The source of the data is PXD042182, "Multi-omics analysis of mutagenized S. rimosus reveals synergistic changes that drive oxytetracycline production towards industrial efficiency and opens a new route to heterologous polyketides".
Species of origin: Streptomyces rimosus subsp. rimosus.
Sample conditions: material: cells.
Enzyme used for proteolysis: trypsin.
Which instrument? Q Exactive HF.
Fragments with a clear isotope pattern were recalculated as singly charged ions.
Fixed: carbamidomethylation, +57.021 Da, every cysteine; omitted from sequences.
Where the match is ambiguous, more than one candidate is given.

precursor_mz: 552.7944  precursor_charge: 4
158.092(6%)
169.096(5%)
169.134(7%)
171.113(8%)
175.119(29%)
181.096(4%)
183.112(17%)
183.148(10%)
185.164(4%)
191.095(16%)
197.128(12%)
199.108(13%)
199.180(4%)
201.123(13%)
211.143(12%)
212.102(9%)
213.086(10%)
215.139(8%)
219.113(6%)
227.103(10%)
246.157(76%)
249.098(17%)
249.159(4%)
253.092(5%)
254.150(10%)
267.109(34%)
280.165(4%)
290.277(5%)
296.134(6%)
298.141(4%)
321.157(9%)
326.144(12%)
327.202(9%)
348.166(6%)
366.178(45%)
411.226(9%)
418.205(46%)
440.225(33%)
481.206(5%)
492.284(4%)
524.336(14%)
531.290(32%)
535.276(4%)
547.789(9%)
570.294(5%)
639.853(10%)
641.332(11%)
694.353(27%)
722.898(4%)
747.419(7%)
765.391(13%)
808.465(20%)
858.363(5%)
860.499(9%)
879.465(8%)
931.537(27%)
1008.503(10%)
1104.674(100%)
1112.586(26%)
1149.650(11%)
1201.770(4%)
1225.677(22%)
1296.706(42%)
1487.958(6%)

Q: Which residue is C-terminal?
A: R, arginine.

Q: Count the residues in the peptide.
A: 20 amino acid residues.

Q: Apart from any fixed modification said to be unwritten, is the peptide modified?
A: No, there is none to report.

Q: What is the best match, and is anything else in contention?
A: EHVPGRPLPEIAFAYLGDAR 99%

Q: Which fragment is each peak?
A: {"y_1-NH3": 158.092, "VP-CO internal": 169.134, "LG internal": 171.113, "y_1": 175.119, "y_3²⁺": 181.096, "PL-CO internal": 183.148, "VP internal": 197.128, "PE-CO internal": 199.108, "PL internal": 211.143, "AF internal": 219.113, "PE internal": 227.103, "y_2": 246.157, "b_2-H2O": 249.098, "VPG internal": 254.150, "b_2": 267.109, "b_3-H2O": 348.166, "b_3": 366.178, "PEIA internal": 411.226, "y_4": 418.205, "y_5": 531.290, "b_10-H2O²⁺": 547.789, "b_12-H2O²⁺": 639.853, "y_6": 694.353, "y_7": 765.391, "b_10": 1112.586, "b_11": 1225.677, "b_12": 1296.706}